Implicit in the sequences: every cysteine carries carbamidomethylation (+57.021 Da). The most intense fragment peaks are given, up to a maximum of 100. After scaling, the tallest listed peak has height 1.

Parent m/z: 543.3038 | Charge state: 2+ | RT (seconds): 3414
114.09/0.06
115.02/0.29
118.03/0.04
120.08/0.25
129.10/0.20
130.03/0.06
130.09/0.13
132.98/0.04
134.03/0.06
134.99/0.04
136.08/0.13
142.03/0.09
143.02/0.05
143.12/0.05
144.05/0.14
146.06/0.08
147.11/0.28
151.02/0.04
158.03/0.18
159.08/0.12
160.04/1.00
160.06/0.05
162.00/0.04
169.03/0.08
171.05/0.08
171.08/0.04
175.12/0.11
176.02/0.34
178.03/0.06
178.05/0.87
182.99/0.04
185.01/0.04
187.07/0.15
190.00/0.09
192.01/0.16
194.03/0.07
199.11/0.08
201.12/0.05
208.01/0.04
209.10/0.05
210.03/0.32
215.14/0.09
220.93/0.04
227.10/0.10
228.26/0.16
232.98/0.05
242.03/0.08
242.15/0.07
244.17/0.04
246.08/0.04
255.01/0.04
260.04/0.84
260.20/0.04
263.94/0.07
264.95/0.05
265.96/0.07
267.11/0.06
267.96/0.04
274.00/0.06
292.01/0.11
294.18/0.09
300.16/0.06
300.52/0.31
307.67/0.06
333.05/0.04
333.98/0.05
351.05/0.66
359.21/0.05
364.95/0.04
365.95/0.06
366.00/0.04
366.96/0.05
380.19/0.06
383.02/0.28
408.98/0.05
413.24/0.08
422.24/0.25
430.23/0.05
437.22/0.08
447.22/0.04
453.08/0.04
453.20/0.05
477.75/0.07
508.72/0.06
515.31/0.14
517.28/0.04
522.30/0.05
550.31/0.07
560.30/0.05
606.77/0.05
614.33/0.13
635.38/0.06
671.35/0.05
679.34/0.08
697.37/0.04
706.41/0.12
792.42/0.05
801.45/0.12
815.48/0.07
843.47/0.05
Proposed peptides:
1. LEHAVELFK - strong
Modifications: none | Formula: C51H80N12O14 | Backbone bonds with an ion: 6 of 8 | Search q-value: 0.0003 | Residues the ladder does not order: L1-E2, V5-E6
Fragment assignments: 120.08 imm. F, 129.10 y1-H2O, 130.09 y1-NH3, 147.11 y1, 215.14 a2, 294.18 y2, 380.19 b3, 413.24 y7-H2O^2+, 422.24 y7^2+, 477.75 y8-H2O^2+, 635.38 y5, 679.34 b6, 706.41 y6, 792.42 b7, 843.47 y7

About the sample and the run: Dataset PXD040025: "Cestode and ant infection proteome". Organism: Temnothorax nylanderi. Protease used: trypsin. Fragmentation by HCD; spectra measured on Q Exactive HF.